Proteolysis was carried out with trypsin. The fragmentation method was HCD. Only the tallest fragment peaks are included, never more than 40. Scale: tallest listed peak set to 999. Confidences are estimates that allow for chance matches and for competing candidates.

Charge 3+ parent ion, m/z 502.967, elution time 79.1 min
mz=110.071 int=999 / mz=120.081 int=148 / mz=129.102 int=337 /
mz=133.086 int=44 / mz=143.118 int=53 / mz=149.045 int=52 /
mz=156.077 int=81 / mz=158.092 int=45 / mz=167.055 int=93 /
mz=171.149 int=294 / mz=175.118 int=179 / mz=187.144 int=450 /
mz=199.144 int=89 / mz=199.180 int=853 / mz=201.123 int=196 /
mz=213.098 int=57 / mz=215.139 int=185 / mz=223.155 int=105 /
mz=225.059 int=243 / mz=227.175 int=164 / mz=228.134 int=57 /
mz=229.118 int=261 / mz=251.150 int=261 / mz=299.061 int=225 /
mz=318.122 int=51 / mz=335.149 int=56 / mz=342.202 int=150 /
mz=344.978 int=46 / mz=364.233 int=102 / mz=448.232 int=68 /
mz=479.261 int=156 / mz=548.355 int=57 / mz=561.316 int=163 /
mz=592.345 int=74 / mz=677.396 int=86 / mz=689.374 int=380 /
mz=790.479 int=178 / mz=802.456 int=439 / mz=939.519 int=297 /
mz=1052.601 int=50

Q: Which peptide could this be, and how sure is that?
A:
#1 LLDLLHLQLIC[Carbamidomethyl]R (very high)

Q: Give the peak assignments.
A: 110.071 = H immonium; 158.092 = y1-NH3; 175.118 = y1; 199.180 = a2; 201.123 = internal-LD-CO; 223.155 = internal-LH-CO; 227.175 = b2; 229.118 = internal-LD; 251.150 = internal-LH; 318.122 = y2-NH3; 335.149 = y2; 342.202 = b3; 364.233 = internal-LLH; 448.232 = y3; 479.261 = internal-DLLH; 561.316 = y4; 689.374 = y5; 802.456 = y6; 939.519 = y7; 1052.601 = y8